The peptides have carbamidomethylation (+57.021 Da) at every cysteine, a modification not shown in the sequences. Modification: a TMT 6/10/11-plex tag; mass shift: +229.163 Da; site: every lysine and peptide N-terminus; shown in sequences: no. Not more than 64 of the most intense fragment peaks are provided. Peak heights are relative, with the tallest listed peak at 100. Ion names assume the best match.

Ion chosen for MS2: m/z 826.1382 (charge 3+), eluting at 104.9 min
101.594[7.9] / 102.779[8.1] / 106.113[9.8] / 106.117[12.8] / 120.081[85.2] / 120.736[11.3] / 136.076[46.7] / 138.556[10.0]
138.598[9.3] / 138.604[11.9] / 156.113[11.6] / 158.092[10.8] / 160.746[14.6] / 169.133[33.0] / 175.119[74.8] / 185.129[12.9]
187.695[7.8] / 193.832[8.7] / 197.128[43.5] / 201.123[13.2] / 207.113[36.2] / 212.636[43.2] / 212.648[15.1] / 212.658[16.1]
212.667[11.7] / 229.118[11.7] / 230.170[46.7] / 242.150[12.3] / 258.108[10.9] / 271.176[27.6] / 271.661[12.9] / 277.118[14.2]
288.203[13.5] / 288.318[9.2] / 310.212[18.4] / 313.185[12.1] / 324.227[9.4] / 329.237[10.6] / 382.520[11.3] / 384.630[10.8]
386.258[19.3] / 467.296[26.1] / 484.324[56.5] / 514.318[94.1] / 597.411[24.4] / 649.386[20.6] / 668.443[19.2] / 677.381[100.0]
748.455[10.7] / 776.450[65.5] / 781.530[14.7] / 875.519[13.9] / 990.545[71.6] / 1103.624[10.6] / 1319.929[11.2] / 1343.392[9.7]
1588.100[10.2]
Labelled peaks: [(677.38, "b4"), (514.32, "b3"), (120.08, "immonium F"), (175.12, "y1"), (990.55, "b7"), (776.45, "b5"), (484.32, "y4"), (230.17, "intact tag"), (136.08, "immonium Y"), (197.13, "PV internal"), (169.13, "PV-CO internal"), (271.18, "y2-NH3"), (467.30, "y4-NH3"), (597.41, "y5"), (649.39, "a4"), (386.26, "b2"), (668.44, "y6"), (310.21, "LPV internal"), (781.53, "y7"), (277.12, "FE internal"), (875.52, "b6"), (288.20, "y2"), (201.12, "DL-CO internal"), (185.13, "LA internal"), (242.15, "QL internal"), (313.19, "QLA internal"), (229.12, "DL internal"), (258.11, "EQ internal"), (158.09, "y1-NH3"), (748.46, "a5"), (1103.62, "b8"), (329.24, "b1")]
Peptide: VGQYVVDLTSFEQLALPVLR, very strong
Modifications: only the fixed ones
Molecular formula: C112[13C]4H187N26[15N]O32
Explained intensity: 76%
Protein: Cancer-related nucleoside-triphosphatase (NTPCR, Q9BSD7)
Order taken from the database: T9-Q13, P17-V18

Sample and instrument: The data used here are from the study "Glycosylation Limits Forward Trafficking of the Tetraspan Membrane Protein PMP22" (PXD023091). The material is from Homo sapiens. Experimental condition: strain: HEK293; material: cell lysate; treatment: anti-myc co-immunoprecipitation (PMP22 bait); extract: anti-myc immunoprecipitate; method: TMT 6-plex, MudPIT LC-MS/MS. For digestion, trypsin was used. Fragmentation mode: HCD.